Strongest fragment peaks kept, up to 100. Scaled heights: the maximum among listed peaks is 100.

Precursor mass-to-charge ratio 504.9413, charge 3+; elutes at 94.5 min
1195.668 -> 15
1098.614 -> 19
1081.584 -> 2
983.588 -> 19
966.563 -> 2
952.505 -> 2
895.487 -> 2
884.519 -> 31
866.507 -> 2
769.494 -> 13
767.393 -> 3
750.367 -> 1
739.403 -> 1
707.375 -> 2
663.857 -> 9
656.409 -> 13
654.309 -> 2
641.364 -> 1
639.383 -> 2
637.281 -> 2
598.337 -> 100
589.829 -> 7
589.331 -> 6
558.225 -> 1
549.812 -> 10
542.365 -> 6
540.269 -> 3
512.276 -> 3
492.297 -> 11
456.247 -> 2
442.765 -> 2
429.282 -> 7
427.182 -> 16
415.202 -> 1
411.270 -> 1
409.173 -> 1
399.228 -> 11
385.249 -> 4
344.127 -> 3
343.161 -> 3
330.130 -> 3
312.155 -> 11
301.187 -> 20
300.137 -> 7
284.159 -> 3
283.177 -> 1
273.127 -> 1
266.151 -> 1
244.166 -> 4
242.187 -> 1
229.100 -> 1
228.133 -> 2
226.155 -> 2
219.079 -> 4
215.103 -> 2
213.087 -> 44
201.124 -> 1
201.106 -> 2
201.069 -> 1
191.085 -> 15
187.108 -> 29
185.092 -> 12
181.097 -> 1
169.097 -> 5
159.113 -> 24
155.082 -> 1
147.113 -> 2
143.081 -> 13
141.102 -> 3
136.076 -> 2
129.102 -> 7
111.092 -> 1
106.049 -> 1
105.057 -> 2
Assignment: VSMPDVDLNLKGPK
Match probability: 99%
Monoisotopic mass: 1511.8018 Da | Error: +0.2 ppm | Matched intensity: 92% | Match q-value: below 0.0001 | Species: Homo sapiens | Measured neutral mass: 1511.802 Da
Marked peaks: 147.113 -> y1 | 244.166 -> y2 | 301.187 -> y3 | 429.282 -> y4 | 542.365 -> y5 | 656.409 -> y6 | 769.494 -> y7 | 385.249 -> y7++ | 884.519 -> y8 | 442.765 -> y8++ | 983.588 -> y9 | 492.297 -> y9++ | 1098.614 -> y10 | 549.812 -> y10++ | 1195.668 -> y11 | 598.337 -> y11++ | 399.228 -> y11+++ | 663.857 -> y12++ | 707.375 -> y13++ | 187.108 -> b2 | 415.202 -> b4 | 129.102 -> y1-H2O | 226.155 -> y2-H2O | 283.177 -> y3-H2O | 284.159 -> y3-NH3 | 411.270 -> y4-H2O | 639.383 -> y6-NH3 | 866.507 -> y8-H2O | 966.563 -> y9-NH3 | 1081.584 -> y10-NH3 | 589.331 -> y11-H2O++ | 589.829 -> y11-NH3++ | 169.097 -> b2-H2O | 300.137 -> b3-H2O | 159.113 -> a2 | 155.082 -> internal GP | 185.092 -> internal PD-CO | 191.085 -> internal SM-CO | 201.069 -> internal SM-H2O | 201.106 -> internal MP-CO | 213.087 -> internal PD | 215.103 -> internal DV | 219.079 -> internal SM | 228.133 -> internal LN | 229.100 -> internal MP | 242.187 -> internal LK | 312.155 -> internal PDV | 330.130 -> internal DVD | 343.161 -> internal DLN | 344.127 -> internal MPD | 427.182 -> internal PDVD | 456.247 -> internal DLNL | 540.269 -> internal PDVDL | 654.309 -> internal PDVDLN

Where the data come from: Species in the dataset: Homo sapiens and Mus musculus. The digest was prepared with trypsin. Note that the instrument was Q Exactive.